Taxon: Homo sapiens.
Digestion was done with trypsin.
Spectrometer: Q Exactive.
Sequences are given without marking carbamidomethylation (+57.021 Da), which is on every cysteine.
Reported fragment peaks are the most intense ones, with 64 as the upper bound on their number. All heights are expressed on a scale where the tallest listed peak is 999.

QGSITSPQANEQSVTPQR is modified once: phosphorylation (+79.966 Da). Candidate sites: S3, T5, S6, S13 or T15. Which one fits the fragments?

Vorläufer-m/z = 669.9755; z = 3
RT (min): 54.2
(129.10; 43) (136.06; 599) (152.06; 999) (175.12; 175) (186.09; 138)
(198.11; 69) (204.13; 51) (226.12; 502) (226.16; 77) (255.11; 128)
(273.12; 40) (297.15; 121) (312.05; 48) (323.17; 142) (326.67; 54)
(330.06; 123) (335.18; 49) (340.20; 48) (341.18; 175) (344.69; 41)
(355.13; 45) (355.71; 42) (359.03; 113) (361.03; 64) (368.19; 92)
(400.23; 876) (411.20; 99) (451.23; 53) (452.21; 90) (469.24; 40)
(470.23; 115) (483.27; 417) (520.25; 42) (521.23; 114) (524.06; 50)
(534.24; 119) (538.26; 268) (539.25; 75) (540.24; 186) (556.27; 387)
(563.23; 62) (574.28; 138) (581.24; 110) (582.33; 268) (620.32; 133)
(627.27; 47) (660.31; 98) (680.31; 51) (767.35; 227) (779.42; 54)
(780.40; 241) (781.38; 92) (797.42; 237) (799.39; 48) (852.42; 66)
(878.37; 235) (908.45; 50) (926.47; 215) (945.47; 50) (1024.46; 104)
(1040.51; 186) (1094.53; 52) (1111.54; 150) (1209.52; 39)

Localization to T15 is in line with y4 at 581.24 and y5 at 680.31; localization to S13 is not. The assignment to T15 agrees with b6 at 574.28, y4 at 581.24 and y6 at 767.35, while the assignment to S6 does not. The ion evidence from b6 at 574.28, y4 at 581.24 and y6 at 767.35 matches a modified T15 and not a modification on T5. The peptide is QGSITSPQANEQSVT[+79.9663]PQR, with the modification on T15.

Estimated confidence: firm, 99%
Peak identities:
- 175.12: y1
- 186.09: b2
- 226.12: int(PQ)
- 255.11: b3-H2O
- 273.12: b3
- 297.15: int(PQA)
- 335.18: y6-H3PO4(2+)
- 368.19: b4-H2O
- 400.23: y3
- 411.20: int(PQAN)
- 469.24: b5-H2O
- 470.23: b5-NH3
- 483.27: y4-H3PO4
- 540.24: int(PQANE)
- 556.27: b6-H2O
- 563.23: y4-H2O
- 574.28: b6
- 581.24: y4
- 582.33: y5-H3PO4
- 680.31: y5
- 767.35: y6
- 781.38: b8-H2O
- 797.42: y7-H3PO4
- 799.39: b8
- 852.42: b9-H2O
- 878.37: y7-NH3
- 926.47: y8-H3PO4
- 1040.51: y9-H3PO4
- 1111.54: y10-H3PO4
- 1209.52: y10